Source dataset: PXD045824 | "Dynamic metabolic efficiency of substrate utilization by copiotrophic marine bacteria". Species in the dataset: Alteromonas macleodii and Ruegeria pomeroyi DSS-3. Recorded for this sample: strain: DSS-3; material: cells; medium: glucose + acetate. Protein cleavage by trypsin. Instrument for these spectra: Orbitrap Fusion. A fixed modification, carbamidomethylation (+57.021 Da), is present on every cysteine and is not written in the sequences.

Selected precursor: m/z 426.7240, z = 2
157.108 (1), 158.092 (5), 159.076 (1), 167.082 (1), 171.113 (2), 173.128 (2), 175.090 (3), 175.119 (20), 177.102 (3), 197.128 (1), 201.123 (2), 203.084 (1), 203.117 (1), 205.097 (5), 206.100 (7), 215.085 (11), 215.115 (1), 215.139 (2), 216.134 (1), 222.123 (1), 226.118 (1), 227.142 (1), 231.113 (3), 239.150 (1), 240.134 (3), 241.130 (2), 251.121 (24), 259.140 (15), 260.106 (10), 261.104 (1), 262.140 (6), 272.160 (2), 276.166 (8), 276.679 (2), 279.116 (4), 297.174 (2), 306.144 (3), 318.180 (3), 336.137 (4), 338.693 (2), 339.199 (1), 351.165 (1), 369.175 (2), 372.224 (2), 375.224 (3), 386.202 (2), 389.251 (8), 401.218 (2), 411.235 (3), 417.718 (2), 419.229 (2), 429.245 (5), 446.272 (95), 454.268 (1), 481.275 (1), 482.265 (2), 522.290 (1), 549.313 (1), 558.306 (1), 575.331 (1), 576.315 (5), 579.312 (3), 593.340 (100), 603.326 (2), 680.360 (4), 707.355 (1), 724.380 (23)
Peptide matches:
1) GAMFGLTR	almost certain, 99%
Formula: C37H61N11O10S
Monoisotopic mass: 851.4324 Da
Cleavages seen: 6 of 7
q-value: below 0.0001
Taxon: Ruegeria pomeroyi
Neutral mass: 851.433 Da
Stretches of unproven order: G1-A2
Peak labels: y1-18 157.108 | y1-17 158.092 | internal GL 171.113 | internal AM-28 175.090 | y1 175.119 | internal FG-28 177.102 | internal LT-18 197.128 | internal AM 203.084 | internal FG 205.097 | internal LT 215.139 | internal MF-28 251.121 | y2-17 259.140 | b3 260.106 | internal GLT 272.160 | y2 276.166 | internal MF 279.116 | y5^2+ 297.174 | internal FGL 318.180 | internal MFG 336.137 | y3-17 372.224 | y3 389.251 | p-18^2+ 417.718 | internal FGLT 419.229 | y4-17 429.245 | y4 446.272 | y5-18 575.331 | y5-17 576.315 | y5 593.340 | y6-17 707.355 | y6 724.380
Likely interfering peptide: QKEIVTGFLDK/3 at m/z 426.58, with y2 262.140 | y3 375.224 | b3 386.202 | y4 522.290 | y5 579.312 | y6 680.360